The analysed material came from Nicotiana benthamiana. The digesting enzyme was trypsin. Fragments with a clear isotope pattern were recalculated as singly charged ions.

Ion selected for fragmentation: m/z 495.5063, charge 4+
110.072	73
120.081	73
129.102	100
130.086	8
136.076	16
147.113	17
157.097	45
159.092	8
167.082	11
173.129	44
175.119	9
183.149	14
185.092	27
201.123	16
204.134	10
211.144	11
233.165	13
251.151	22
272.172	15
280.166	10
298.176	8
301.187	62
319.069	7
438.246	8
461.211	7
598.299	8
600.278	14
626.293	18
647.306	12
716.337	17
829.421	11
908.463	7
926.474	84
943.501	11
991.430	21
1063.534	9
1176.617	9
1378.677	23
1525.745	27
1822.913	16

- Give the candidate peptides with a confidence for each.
  GVPSLFSDLHPLYDHPGK
Reliability: 99%
Next best: none

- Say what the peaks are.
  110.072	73 imm H
120.081	73 imm F
129.102	100 a2
130.086	8 y1-17
136.076	16 imm Y
147.113	17 y1
157.097	45 b2
159.092	8 ?
167.082	11 int. PS-18
173.129	44 int. SL-28
175.119	9 ?
183.149	14 int. PL-28
185.092	27 int. PS
201.123	16 int. SL
204.134	10 y2
211.144	11 int. PL
233.165	13 ?
251.151	22 int. LH
272.172	15 ?
280.166	10 int. PSL-18
298.176	8 int. PSL
301.187	62 y3
319.069	7 ?
438.246	8 y4
461.211	7 ?
598.299	8 ?
600.278	14 ?
626.293	18 int. PLYDH
647.306	12 int. PSLFSD
716.337	17 y6
829.421	11 y7
908.463	7 y8-18
926.474	84 y8
943.501	11 ?
991.430	21 ?
1063.534	9 y9
1176.617	9 y10
1378.677	23 y12
1525.745	27 y13
1822.913	16 y16

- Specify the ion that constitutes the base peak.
  Identity of m/z 129.102: a2 - the first 2 residues (GV), charge 1+, minus CO.

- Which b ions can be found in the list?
  b2.